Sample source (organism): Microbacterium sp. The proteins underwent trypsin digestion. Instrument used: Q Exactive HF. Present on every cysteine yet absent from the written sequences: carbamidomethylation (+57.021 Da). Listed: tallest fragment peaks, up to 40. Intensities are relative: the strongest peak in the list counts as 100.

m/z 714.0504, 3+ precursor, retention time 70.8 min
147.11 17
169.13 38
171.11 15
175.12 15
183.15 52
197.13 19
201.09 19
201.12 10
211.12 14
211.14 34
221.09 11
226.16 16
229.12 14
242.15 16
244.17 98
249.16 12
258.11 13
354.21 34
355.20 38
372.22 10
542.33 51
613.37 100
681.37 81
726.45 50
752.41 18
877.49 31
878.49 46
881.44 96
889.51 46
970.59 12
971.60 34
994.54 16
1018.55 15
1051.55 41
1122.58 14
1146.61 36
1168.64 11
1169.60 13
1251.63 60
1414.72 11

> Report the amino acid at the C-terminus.
Lysine (K).

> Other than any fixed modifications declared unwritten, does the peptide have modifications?
No modifications to list.

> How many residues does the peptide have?
21 amino acid residues.

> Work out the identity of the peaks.
y1: 147.11
int LG: 171.11
int PL-CO: 183.15
int AE: 201.09
b2-NH3: 211.12
int PL: 211.14
y2-H2O: 226.16
int LAG: 242.15
y2: 244.17
int GAE: 258.11
y3-H2O: 354.21
y3-NH3: 355.20
y3: 372.22
y5: 542.33
y6: 613.37
b7: 681.37
y7: 726.45
b8: 752.41
b9: 881.44
y8: 889.51
b10: 994.54
y9: 1018.55
b11: 1051.55
b12: 1122.58
y11: 1146.61
b13: 1251.63

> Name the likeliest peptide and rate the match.
ARPLAGDAELGAEYIAAVQPK
Estimated confidence: 99%

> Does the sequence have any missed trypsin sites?
Missed cleavages: none.